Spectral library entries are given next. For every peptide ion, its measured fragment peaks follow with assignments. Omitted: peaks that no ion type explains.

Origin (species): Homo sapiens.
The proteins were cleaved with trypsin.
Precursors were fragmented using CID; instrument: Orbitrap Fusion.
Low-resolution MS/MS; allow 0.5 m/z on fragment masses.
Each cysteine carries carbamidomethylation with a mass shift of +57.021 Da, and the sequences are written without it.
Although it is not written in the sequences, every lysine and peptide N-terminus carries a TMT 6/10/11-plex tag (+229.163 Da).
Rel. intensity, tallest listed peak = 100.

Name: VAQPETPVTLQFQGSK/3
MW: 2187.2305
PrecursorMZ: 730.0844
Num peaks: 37
329.18 10 b1
376.32 27 y1
400.24 7 b2
463.38 30 y2
502.31 9 y3-H2O
518.96 5 y7²⁺
520.31 88 y3
521.33 13 y3+i
526.30 6 b8²⁺
528.38 20 b3
567.90 12 b9-H2O²⁺
569.53 9 y8²⁺
576.94 9 b9²⁺
624.51 79 b10-H2O²⁺
633.53 13 b10²⁺
648.39 34 y4
667.32 10 y10²⁺
697.39 10 b11²⁺
718.41 31 y11²⁺
724.20 5 precursor-H2O³⁺
762.12 5 b12-H2O²⁺
771.23 100 b12²⁺
795.50 35 y5
796.39 15 y5+i
825.97 5 b13-H2O²⁺
834.97 11 b13²⁺
855.44 37 b6
856.54 17 b6+i
863.66 39 b14²⁺
907.45 10 b15²⁺
923.47 13 y6
924.50 8 y6+i
1051.59 18 b8
1052.53 9 b8+i
1265.76 13 b10
1266.84 9 b10+i
1393.84 5 b11
Confidence: confident

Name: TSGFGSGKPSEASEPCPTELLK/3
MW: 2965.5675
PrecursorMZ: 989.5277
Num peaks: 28
376.25 13 y1
489.40 13 y2
590.85 17 b8²⁺
594.07 15 y8²⁺
602.43 7 y3
679.57 6 b5
731.60 8 y4
747.57 34 b11²⁺
783.30 19 b12²⁺
826.57 33 b13²⁺
882.24 22 b14-H2O²⁺
891.22 100 b14²⁺
894.02 11 y14²⁺
929.65 39 y6
930.49 22 y6+i
939.63 6 b15²⁺
1019.85 24 b16²⁺
1089.66 7 y7
1180.65 19 b8
1186.75 85 y8
1187.73 47 y8+i
1240.02 9 b20²⁺
1275.62 6 y20²⁺
1296.18 17 b21²⁺
1319.01 10 y21²⁺
1473.84 8 y11
1780.94 9 b14
1781.96 11 b14+i
Confidence: confident